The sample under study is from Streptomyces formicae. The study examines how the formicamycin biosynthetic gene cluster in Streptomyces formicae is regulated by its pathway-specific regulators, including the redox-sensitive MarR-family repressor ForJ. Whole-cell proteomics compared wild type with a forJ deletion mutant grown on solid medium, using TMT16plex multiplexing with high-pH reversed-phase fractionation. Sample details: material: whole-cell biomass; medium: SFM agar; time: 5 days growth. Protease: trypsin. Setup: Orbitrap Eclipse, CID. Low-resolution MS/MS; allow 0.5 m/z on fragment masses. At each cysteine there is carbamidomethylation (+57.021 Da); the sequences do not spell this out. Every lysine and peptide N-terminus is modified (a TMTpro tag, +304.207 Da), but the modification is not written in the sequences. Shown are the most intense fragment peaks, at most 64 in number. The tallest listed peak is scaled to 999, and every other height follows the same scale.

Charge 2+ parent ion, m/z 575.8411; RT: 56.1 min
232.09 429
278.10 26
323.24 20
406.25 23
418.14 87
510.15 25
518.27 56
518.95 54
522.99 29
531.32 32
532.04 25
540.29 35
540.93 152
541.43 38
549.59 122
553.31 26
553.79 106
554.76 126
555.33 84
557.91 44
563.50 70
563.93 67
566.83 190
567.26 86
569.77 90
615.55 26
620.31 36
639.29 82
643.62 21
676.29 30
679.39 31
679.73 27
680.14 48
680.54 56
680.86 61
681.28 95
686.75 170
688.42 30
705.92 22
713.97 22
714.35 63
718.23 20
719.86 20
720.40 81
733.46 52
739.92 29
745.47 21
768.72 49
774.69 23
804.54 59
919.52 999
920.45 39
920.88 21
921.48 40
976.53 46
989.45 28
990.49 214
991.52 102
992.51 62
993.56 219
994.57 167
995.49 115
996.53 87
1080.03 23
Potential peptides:
1. TLTLADGR	99%
Mods: only the fixed ones; Formula: C43[13C]7H88N12[15N]2O16; Precursor error: -0.2 ppm; Share of listed intensity explained: 37%; Neutral mass: 1149.668 Da
Annotated peaks: y2 at 232.09 | b1 at 406.25 | y4 at 418.14 | y5 at 531.32 | prec-H2O 2+ at 566.83 | b3 at 620.31 | b4 at 733.46 | y7 at 745.47 | b5 at 804.54 | b6 at 919.52 | b6 M+1 at 920.45 | b7 at 976.53